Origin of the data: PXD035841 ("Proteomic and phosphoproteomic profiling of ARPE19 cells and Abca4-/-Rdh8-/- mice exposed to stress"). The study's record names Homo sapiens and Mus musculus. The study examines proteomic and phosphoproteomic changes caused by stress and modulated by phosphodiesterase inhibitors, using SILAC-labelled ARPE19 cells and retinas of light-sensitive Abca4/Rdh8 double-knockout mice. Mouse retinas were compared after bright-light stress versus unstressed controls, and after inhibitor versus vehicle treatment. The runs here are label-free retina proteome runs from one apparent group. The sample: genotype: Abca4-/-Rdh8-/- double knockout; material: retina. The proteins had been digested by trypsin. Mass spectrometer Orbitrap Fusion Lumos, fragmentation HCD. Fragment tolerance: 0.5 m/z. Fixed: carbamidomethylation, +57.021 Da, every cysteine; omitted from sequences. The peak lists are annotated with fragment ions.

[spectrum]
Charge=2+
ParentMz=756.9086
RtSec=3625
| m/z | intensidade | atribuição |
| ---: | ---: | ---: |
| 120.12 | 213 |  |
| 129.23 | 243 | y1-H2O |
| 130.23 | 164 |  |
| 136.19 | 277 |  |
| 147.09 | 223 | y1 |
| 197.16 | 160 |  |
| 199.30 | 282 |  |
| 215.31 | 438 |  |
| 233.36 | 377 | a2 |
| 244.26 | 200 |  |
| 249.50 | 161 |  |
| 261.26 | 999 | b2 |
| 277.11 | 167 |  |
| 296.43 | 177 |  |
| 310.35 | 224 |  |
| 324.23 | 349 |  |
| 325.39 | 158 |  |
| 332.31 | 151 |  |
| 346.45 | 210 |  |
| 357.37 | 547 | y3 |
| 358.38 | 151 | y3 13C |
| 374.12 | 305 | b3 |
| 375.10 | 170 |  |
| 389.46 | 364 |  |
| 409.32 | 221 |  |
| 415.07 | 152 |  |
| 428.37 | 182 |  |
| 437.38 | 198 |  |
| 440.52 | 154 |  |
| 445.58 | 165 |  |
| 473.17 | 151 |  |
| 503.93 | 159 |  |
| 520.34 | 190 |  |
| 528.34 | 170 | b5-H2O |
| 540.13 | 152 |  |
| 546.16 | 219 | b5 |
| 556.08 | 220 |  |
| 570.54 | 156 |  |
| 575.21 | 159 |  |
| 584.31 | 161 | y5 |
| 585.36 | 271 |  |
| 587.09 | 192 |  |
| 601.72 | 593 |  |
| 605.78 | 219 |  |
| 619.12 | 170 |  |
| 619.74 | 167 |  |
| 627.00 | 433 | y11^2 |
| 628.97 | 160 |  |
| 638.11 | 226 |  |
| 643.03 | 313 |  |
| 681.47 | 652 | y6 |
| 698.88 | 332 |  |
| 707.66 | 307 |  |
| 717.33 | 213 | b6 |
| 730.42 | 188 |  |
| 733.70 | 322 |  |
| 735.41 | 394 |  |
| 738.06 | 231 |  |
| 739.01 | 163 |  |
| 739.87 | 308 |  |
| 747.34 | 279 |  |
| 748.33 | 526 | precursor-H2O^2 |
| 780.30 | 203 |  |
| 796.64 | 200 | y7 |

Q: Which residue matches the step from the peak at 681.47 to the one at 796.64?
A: Taking the difference yields 115.17, in agreement with aspartate (D), residue mass 115.03.

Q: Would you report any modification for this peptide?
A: Yes, this peptide carries carbamylation on K6.

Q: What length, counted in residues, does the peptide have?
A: A total of 13 residues.

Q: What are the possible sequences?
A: MEIATK(+43.01)DPLNPIK (fairly high)

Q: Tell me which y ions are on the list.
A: y1, y3, y5, y6, y7 and y11.

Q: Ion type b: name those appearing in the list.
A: b2, b3, b5 and b6.